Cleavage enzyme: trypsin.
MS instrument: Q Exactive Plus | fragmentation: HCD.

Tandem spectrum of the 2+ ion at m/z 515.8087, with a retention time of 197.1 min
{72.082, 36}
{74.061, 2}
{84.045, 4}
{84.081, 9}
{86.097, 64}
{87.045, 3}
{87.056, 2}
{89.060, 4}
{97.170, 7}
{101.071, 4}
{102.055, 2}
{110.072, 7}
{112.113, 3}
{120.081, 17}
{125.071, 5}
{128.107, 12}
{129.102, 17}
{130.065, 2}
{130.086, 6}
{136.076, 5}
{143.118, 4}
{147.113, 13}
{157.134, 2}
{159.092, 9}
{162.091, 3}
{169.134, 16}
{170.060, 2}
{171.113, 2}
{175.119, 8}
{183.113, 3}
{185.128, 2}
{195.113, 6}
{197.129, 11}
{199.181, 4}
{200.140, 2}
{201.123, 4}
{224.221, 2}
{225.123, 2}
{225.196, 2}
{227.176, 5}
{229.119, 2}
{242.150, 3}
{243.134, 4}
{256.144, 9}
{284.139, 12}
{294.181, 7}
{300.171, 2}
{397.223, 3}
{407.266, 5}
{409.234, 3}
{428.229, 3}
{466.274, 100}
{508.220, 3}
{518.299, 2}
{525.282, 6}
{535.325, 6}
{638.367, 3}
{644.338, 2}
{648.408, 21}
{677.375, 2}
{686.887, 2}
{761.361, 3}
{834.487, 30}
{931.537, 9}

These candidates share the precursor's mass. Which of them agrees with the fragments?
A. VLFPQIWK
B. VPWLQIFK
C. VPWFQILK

VPWLQIFK, choice B.

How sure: 0.99
Peak identities: 72.082 = imm. V, 84.045 = imm. Q-17, 84.081 = imm. K-17, 86.097 = imm. L/I, 101.071 = imm. Q, 120.081 = imm. F, 129.102 = y1-18, 130.086 = y1-17, 147.113 = y1, 159.092 = imm. W, 169.134 = a2, 197.129 = b2, 242.150 = int(LQ), 256.144 = int(PW-28), 284.139 = int(PW), 294.181 = y2, 300.171 = int(WL), 397.223 = int(PWL), 407.266 = y3, 409.234 = y6-17^2, 428.229 = int(WLQ), 466.274 = y7^2, 518.299 = y4-17, 525.282 = int(PWLQ), 535.325 = y4, 638.367 = int(PWLQI), 648.408 = y5, 834.487 = y6, 931.537 = y7